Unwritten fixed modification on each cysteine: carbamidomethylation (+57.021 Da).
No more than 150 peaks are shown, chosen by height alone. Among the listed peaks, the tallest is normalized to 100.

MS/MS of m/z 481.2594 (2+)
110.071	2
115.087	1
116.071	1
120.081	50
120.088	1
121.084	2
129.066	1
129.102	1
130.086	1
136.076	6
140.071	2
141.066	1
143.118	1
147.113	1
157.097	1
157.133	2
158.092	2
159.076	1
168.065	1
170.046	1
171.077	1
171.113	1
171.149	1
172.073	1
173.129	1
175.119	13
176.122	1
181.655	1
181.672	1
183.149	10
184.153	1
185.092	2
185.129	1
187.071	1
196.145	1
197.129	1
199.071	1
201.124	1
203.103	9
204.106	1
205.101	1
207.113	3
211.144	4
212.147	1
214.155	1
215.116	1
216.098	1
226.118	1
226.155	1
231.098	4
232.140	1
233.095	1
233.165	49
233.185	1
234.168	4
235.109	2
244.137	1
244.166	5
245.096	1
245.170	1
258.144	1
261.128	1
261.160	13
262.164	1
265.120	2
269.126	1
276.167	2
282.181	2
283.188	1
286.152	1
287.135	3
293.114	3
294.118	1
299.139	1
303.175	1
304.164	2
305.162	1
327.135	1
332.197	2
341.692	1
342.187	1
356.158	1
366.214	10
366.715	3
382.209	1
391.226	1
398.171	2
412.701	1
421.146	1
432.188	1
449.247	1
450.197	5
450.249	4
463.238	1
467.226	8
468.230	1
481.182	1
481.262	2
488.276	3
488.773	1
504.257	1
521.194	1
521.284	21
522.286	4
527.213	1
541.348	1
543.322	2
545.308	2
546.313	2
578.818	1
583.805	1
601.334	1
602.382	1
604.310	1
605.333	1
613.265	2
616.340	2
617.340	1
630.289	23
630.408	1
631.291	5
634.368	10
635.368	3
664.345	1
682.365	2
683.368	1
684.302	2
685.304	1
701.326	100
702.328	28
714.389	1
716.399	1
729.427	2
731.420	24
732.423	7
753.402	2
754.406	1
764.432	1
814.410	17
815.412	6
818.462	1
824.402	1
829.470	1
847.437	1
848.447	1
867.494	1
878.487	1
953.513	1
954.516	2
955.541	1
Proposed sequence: TEPLAFAGR
Confidence in the match: very high, 99%
Molecular formula: C43H68N12O13; Theoretical neutral mass: 960.5029 Da; Matched intensity: 30%; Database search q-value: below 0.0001; Protein's organism: Mycobacterium tuberculosis; Measured neutral mass: 960.504 Da
Fragment annotation: 120.081 imm. F | 121.084 imm. F M+1 | 158.092 y1-NH3+ | 175.119 y1+ | 176.122 y1+ M+1 | 203.103 a2+ | 204.106 a2+ M+1 | 215.116 y2-NH3+ | 231.098 b2+ | 232.140 y2+ | 282.181 int. PLA | 283.188 int. PLA M+1 | 286.152 y3-NH3+ | 303.175 y3+ | 366.214 y7++ | 366.715 y7++ M+1 | 450.249 y4+ | 481.262 p++ | 504.257 y5-NH3+ | 521.284 y5+ | 522.286 y5+ M+1 | 634.368 y6+ | 635.368 y6+ M+1 | 714.389 y7-NH3+ | 731.420 y7+ | 732.423 y7+ M+1
Probably co-isolated: FLAYYER, 2+, precursor 481.24. Ions: 261.160 b2+ | 304.164 y2+ | 332.197 b3+ | 467.226 y3+ | 630.289 y4+ | 701.326 y5+ | 814.410 y6+

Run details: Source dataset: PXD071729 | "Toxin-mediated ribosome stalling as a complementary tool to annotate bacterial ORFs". Species of origin: Mycobacterium tuberculosis H37Rv. The proteins underwent trypsin digestion. Run on Orbitrap Eclipse.